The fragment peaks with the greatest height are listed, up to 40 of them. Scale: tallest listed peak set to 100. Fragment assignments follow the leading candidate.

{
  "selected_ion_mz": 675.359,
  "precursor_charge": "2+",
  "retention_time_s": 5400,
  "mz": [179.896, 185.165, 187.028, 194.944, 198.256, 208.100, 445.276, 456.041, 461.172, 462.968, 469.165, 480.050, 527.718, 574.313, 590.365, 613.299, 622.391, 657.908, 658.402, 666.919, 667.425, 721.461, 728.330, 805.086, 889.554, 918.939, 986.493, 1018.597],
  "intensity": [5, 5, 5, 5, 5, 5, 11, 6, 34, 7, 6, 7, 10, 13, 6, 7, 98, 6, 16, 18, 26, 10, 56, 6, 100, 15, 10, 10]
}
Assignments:
622.39 → y6
721.46 → y7 +V
889.55 → y9 +PA
445.28 → y9²⁺
1018.60 → y10 +E
574.31 → y11²⁺ +E
461.17 → b4
728.33 → b7 +PAV
Best candidate: AMEEPAVPAPLPK
Certainty: good
Other possibilities: n/a
Modified residues: none; Formula: C61H100N14O18S; Calculated monoisotopic mass: 1348.7061 Da; Explained intensity: 65%; Cleavages seen: 5 of 12; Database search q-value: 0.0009; From protein: Hematopoietic lineage cell-specific protein (HCLS1, P14317); Residues: 284-296; Taxon: Homo sapiens; Measured neutral mass: 1348.703 Da

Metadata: This sample is of Homo sapiens origin. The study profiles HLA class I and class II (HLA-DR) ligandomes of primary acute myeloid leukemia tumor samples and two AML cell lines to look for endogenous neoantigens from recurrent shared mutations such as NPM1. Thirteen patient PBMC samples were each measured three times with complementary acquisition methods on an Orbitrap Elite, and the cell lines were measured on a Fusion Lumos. Recorded for this sample: material: peripheral blood mononuclear cells; clinical group: acute myeloid leukemia; extract: HLA-bound peptides (immunoprecipitation). The peptides went into the measurement without being digested by a protease. Fragmented using CID.